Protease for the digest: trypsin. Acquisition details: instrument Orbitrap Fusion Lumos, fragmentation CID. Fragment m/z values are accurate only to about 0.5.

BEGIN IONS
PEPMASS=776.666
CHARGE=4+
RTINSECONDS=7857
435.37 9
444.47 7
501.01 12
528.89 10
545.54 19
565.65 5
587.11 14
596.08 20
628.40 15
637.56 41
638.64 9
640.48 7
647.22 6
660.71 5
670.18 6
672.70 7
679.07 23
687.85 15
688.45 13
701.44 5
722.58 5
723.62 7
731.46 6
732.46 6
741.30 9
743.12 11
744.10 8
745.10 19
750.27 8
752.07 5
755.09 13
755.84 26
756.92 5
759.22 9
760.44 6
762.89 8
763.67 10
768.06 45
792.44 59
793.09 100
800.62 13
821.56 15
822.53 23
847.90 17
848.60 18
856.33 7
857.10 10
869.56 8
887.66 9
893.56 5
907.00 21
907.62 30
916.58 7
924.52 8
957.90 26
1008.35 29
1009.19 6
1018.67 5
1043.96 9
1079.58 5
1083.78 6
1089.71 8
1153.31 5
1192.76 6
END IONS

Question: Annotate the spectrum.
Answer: 640.48: y3 +TYK(+229.16) | 792.44: y11++ | 528.89: y11+++ | 907.00: y13++ +TQ | 957.90: y14++ +T | 1008.35: y15++ +T | 1043.96: y16++ +A | 701.44: b4 | 887.66: b6 +VS | 1018.67: b7 +M | 1089.71: b8 +A | 869.56: b6-H2O | 687.85: b11-H2O++ | 800.62: b5 or b13-H2O++

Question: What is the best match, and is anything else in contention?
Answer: (+229.16)-LEQTVSMATTTQPMTQHLHVTYK(+229.16) - 99%

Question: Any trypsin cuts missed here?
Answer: No.

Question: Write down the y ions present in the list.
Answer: y3, y11, y13, y14, y15 and y16.